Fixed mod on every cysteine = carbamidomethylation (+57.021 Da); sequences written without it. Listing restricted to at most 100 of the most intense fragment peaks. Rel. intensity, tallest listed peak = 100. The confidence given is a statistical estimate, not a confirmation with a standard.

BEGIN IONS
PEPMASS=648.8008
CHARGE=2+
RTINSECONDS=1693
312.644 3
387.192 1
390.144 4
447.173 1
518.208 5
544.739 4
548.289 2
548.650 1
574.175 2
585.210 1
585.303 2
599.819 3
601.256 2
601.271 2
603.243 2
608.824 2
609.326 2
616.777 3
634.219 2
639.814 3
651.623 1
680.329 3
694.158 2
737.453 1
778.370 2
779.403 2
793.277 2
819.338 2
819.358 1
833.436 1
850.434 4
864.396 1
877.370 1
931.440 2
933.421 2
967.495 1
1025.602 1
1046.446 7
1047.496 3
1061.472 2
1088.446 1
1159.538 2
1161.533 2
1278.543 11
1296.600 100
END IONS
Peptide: HLDLSNVAGY[Phospho]K 0.99
Modifications: phosphorylation on Y10
Explained intensity: 65%
Bonds covered: 7 of 10
From protein: Protein kinase C and casein kinase substrate in neurons protein 2 (PACSIN2, Q9UNF0)
Position in protein: 254-264
Measured neutral mass: 1295.587 Da
Residues whose order the peaks leave open: L4-N6, Y10-K11
Ion assignments:
1296.60: precursor
1046.45: y9
518.21: y4
850.43: b8
390.14: y2
680.33: b6
599.82: precursor-H3PO4++
779.40: b7
548.29: b5-H2O
1159.54: y10
931.44: y8

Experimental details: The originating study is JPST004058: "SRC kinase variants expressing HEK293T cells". The sample comes from Homo sapiens. Conditions of this sample: strain: HEK293T; material: cell lysate; extract: TiO2 phosphopeptide enrichment. Protease for the digest: trypsin.